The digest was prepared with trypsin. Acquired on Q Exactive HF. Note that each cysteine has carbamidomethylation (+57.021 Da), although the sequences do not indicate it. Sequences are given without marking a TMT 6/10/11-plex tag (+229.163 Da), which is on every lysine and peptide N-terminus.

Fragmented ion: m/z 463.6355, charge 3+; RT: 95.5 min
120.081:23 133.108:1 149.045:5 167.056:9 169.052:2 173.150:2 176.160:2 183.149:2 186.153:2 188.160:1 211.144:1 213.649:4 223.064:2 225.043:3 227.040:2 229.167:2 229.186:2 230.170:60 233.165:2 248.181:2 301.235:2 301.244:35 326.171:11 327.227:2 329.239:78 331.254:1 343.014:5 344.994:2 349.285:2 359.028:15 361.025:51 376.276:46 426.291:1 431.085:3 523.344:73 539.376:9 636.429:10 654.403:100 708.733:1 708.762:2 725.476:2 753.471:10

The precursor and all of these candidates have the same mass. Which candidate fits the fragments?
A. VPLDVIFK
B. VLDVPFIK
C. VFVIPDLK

Option A.

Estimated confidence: confident
Peak labels: y1 = 376.28 | y2 = 523.34 | y3 = 636.43 | b1 = 329.24 | b2 = 426.29 | b3 = 539.38 | b4 = 654.40 | b5 = 753.47 | a1 = 301.24 | a5 = 725.48 | internal PL-CO = 183.15 | internal PL = 211.14 | internal PLD = 326.17 | F immonium = 120.08 | cleaved tag = 230.17